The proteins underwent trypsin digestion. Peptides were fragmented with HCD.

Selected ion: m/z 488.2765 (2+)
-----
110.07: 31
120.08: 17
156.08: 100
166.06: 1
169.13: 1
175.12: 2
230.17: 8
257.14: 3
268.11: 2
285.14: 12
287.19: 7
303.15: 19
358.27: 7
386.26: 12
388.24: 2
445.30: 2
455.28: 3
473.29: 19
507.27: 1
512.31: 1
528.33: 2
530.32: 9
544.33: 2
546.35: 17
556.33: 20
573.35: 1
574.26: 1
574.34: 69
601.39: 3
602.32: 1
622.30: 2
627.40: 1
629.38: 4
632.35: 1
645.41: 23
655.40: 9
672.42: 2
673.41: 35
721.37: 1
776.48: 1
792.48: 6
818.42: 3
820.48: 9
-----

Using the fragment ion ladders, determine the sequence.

The precursor at m/z 488.2765 with charge 2+ has a neutral mass of 974.538 Da.

The b ions, taken from the N-terminus, build up from a proton (1.007):
b1 287.19: +286.18 = G with the terminal +229.16
b2 386.26: +99.07 = V
b3 473.29: +87.03 = S
b4 574.34: +101.05 = T
b5 673.41: +99.07 = V
b6 820.48: +147.07 = F
Gap from the last b ion to MH+ - H2O: 137.06 = H

The match is [+229.1629]-GVSTVFH (calculated mass 974.539 Da).

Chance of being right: 99%
Fragment matches: y1 (156.08); b4 (574.34); b5 (673.41); imm(H) (110.07); a5 (645.41); b4-H2O (556.33); y2 (303.15); b3 (473.29); imm(F) (120.08); a4 (546.35); b2 (386.26); y2-H2O (285.14); b5-H2O (655.40); b6 (820.48); whole tag (230.17); a2 (358.27); b1 (287.19); a6 (792.48); b3-H2O (455.28); a3 (445.30)